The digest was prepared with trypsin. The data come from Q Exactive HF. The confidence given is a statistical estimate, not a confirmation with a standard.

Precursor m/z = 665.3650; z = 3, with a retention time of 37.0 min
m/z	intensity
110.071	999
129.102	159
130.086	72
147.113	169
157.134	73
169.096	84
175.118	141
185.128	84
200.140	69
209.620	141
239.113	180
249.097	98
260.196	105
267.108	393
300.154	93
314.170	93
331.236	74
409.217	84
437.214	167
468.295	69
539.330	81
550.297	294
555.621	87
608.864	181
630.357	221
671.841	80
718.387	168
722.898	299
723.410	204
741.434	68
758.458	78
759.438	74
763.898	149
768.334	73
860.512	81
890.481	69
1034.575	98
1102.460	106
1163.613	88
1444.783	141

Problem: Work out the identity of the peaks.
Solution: 147.113 (y1 +K) | 260.196 (y2 +L) | 331.236 (y3 +A) | 468.295 (y4 +H) | 539.330 (y5 +A) | 860.512 (y8 +HAL) | 1034.575 (y10 +SS) | 1163.613 (y11 +E) | 1444.783 (y14 +PAL) | 722.898 (y14^2) | 267.108 (b2 +HE) | 437.214 (b4 +GI) | 550.297 (b5 +I) | 718.387 (b7 +PA) | 671.841 (b13^2) | 763.898 (b15^2 +LA) | 129.102 (y1-H2O) | 130.086 (y1-NH3) | 249.097 (b2-H2O) | 239.113 (a2) | 409.217 (a4) | 157.134 (internal-AL-CO) | 169.096 (internal-PA) | 185.128 (internal-AL) | 300.154 (internal-EGI) | 314.170 (internal-ALE) | 110.071 (H immonium)

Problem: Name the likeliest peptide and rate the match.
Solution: HEGIIPALESSHALAHALK
Chance of being right: 0.99

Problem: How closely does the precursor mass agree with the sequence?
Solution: The theoretical value, m/z 665.3654, yields a relative error of -0.7 ppm.

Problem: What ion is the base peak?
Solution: m/z 110.071 represents H immonium, namely the immonium ion of histidine.

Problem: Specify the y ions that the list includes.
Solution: y1, y2, y3, y4, y5, y8, y10, y11 and y14.

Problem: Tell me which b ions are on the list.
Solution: b2, b4, b5, b7, b13 and b15.